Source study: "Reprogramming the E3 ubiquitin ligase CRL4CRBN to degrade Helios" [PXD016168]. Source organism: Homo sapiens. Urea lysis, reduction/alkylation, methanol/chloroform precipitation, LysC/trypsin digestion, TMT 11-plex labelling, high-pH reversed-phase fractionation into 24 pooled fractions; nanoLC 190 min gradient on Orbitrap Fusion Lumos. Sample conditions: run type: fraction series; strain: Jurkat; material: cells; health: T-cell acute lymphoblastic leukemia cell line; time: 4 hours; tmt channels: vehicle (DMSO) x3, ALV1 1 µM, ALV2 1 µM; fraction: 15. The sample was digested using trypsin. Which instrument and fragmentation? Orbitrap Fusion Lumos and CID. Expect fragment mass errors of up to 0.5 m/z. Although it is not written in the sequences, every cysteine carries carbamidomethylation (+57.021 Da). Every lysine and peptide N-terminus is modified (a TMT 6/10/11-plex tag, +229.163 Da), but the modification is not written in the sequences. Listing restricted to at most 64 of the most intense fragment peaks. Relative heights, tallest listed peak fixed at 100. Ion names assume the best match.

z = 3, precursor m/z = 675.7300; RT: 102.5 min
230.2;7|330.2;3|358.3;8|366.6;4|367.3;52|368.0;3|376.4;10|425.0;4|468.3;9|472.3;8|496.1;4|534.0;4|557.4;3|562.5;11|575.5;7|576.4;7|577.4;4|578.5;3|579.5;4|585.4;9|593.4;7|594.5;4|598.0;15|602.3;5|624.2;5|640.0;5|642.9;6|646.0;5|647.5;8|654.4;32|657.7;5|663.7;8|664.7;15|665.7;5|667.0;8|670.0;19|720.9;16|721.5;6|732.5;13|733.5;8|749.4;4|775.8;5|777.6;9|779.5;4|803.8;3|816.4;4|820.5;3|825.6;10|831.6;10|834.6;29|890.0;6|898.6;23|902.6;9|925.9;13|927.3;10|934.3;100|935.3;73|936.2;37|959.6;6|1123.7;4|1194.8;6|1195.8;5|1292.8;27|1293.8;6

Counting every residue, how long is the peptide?
12 residues long.

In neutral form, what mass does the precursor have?
(m/z − 1.00728) × 3 = 2024.168 Da.

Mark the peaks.
- y2(2+), 367.3
- y11(2+), 834.6
- b10, 1292.8
- precursor-H2O(3+), 670.0
- y9(2+), 720.9
- y7(2+), 598.0
- b4, 732.5
- y6(2+), 562.5
- b11(2+) or y11-H2O(2+), 825.6
- y1, 376.4
- b5, 831.6
- y10(2+), 777.6
- y4(2+), 468.3
- b3, 585.4
- b6, 902.6
- b1, 358.3
- y8(2+), 647.5
- b2, 472.3
- y7, 1194.8
- b7, 959.6
- y7 13C, 1195.8
- y5(2+), 534.0
- y6, 1123.7
- y3(2+), 425.0
- a3, 557.4

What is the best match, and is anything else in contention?
* QNLFVAGMSDKK: firm

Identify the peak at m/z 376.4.
The ion y1 gives the peak at m/z 376.4; it corresponds to the last residue (K), charge 1+.